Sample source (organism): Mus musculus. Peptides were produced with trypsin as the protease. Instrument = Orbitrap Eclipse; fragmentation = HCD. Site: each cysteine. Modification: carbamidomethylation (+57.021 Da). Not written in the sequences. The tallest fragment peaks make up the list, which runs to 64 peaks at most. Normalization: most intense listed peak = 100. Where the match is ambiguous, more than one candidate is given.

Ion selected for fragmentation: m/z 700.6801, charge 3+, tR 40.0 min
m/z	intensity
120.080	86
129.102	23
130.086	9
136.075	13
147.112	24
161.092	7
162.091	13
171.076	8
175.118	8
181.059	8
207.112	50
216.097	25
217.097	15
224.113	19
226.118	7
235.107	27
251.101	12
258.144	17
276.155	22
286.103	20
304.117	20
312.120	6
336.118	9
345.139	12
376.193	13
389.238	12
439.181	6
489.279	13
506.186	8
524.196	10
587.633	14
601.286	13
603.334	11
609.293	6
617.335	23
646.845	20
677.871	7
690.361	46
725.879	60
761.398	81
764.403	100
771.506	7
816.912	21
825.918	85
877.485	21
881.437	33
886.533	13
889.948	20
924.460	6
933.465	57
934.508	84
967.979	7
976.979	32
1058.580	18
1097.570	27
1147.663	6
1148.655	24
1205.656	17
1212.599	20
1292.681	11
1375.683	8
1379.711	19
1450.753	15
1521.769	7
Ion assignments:
120.080 immonium F
825.918 y15^2+
761.398 y14^2+
725.879 y13^2+
933.465 y17^2+
207.112 a2
690.361 y12^2+
881.437 y16-17^2+
976.979 y18^2+
235.107 b2
216.097 int. SQ
147.112 y1
129.102 y1-18
276.155 y2
816.912 y15-18^2+
646.845 y11^2+
889.948 y16^2+
1379.711 y12
1058.580 y9
258.144 y2-18
1205.656 y10
217.097 b2-18
1450.753 y13
886.533 y7
389.238 y3
345.139 int. SQE
603.334 y10^2+
1292.681 y11
130.086 y1-17
967.979 y18-18^2+
771.506 y6
924.460 y17-18^2+
What it could be: {"FSSQEAASSFGDDRLLIEK": "99%"}
PTMs: none | Elemental formula: C91H142N24O33 | Monoisotopic mass: 2099.0171 Da | Explained intensity: 62% | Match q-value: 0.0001 | From protein: Propionyl-CoA carboxylase alpha chain, mitochondrial (Pcca, Q91ZA3) | Protein's organism: Mus musculus | Measured neutral mass: 2099.018 Da | Residues whose order the peaks leave open: G11-D12, R14-L16
Probably co-isolated: STDYGIFQINSR (2+), giving y1 175.118, y3 376.193, y4 489.279, b5 524.196, y5 617.335, y6 764.403, y7 877.485, y8 934.508, y9 1097.570, y10 1212.599